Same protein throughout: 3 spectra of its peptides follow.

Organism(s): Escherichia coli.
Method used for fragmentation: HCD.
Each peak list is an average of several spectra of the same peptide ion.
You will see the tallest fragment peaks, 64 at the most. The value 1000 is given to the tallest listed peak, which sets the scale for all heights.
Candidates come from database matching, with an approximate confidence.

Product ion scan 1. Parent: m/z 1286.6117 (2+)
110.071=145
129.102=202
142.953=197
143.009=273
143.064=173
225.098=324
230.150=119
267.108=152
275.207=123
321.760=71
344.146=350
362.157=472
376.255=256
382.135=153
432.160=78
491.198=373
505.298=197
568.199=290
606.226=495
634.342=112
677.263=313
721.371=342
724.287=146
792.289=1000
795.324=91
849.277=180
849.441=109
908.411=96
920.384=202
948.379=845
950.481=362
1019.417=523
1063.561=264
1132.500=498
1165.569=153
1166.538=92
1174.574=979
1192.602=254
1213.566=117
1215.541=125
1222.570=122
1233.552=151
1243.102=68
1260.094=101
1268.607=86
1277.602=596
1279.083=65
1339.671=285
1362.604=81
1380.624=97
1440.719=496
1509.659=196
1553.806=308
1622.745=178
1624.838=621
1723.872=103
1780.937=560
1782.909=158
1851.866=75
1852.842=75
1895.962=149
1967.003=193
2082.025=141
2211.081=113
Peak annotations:
y2+ +KK: 275.207
y3+ +T: 376.255
y4+ +E: 505.298
y5+ +E: 634.342
y6+ +S: 721.371
y8+ +TQ: 950.481
y9+ +L: 1063.561
y10+ +E: 1192.602
y11+ +F: 1339.671
y12+ +T: 1440.719
y13+ +L: 1553.806
y14+ +A: 1624.838
y16+ +GV: 1780.937
y17+ +D: 1895.962
y18+ +A: 1967.003
y19+ +D: 2082.025
y20+ +E: 2211.081
y21++ +H: 1174.574
y22++ +H: 1243.102
b2+ +SH: 225.098
b3+ +H: 362.157
b4+ +E: 491.198
b5+ +D: 606.226
b6+ +A: 677.263
b7+ +D: 792.289
b9+ +GV: 948.379
b10+ +A: 1019.417
b11+ +L: 1132.500
b12+ +T: 1233.552
b13+ +F: 1380.624
b14+ +E: 1509.659
b15+ +L: 1622.745
b17+ +TQ: 1851.866
b22++: 1213.566
y1-H2O+: 129.102
y21-H2O++: 1165.569
b3-H2O+: 344.146
b12-H2O+: 1215.541
b13-H2O+: 1362.604
a9+: 920.384
precursor-H2O++: 1277.602
int(TK): 230.150
int(HE): 267.108
int(HED): 382.135
immonium H: 110.071
b17+ 13C: 1852.842
What it could be:
- SHHEDADGVALTFELTQSEETKK (high)

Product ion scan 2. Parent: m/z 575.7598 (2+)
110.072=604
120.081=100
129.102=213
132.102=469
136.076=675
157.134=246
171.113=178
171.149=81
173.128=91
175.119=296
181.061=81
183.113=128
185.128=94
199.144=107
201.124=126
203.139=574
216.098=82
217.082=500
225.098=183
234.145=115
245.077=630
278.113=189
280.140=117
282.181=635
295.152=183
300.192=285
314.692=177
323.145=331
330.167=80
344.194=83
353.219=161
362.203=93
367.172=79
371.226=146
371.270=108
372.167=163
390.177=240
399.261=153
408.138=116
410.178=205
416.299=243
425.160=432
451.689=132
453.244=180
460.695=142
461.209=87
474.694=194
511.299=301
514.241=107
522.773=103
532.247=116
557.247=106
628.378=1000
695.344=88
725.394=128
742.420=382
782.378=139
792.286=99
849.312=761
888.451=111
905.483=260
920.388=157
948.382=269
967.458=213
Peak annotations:
y1+ +L: 132.102
y2+ +A: 203.139
y10++: 532.247
b2+ +SH: 225.098
b7+: 792.286
b8+ +G: 849.312
b8++: 425.160
b9+ +V: 948.382
b9++: 474.694
y2-H2O+: 185.128
a9+: 920.388
immonium H: 110.072
What it could be:
- SHHEDADGVAL (high)

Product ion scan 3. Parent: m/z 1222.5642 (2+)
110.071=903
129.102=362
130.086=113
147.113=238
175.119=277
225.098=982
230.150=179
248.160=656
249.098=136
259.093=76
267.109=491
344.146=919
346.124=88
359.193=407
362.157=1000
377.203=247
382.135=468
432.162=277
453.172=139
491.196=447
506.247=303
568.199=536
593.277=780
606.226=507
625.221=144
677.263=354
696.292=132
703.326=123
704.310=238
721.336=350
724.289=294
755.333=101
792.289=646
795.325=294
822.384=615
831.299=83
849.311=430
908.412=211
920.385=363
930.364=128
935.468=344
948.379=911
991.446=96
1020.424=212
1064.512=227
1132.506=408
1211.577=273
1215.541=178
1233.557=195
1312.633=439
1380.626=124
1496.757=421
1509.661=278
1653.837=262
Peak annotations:
y1+ +K: 147.113
y2+ +T: 248.160
y3+ +E: 377.203
y4+ +E: 506.247
y5+ +S: 593.277
y6+ +Q: 721.336
y7+ +T: 822.384
y8+ +L: 935.468
y9+ +E: 1064.512
y10+ +F: 1211.577
y11+ +T: 1312.633
y13+ +AL: 1496.757
b2+ +SH: 225.098
b3+ +H: 362.157
b4+ +E: 491.196
b5+ +D: 606.226
b6+ +A: 677.263
b7+ +D: 792.289
b8+ +G: 849.311
b9+ +V: 948.379
b11+ +AL: 1132.506
b12+ +T: 1233.557
b13+ +F: 1380.626
b14+ +E: 1509.661
b14++: 755.333
y1-H2O+: 129.102
y1-NH3+: 130.086
y2-H2O+: 230.150
y3-H2O+: 359.193
y6-H2O+: 703.326
y6-NH3+: 704.310
b3-H2O+: 344.146
b8-H2O+: 831.299
b9-H2O+: 930.364
b12-H2O+: 1215.541
a9+: 920.385
int(HE-H2O): 249.098
int(EE): 259.093
int(HE): 267.109
int(SEE): 346.124
int(HED): 382.135
int(HEDA): 453.172
immonium H: 110.071
What it could be:
- SHHEDADGVALTFELTQSEETK (high)

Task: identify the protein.
Putative glucose-6-phosphate 1-epimerase (yeaD, P39173).

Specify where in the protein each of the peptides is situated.
SHHEDADGVAL (107-117), SHHEDADGVALTFELTQSEETK (107-128), SHHEDADGVALTFELTQSEETKK (107-129).

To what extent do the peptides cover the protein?
A total of 23 of 294 residues (8%).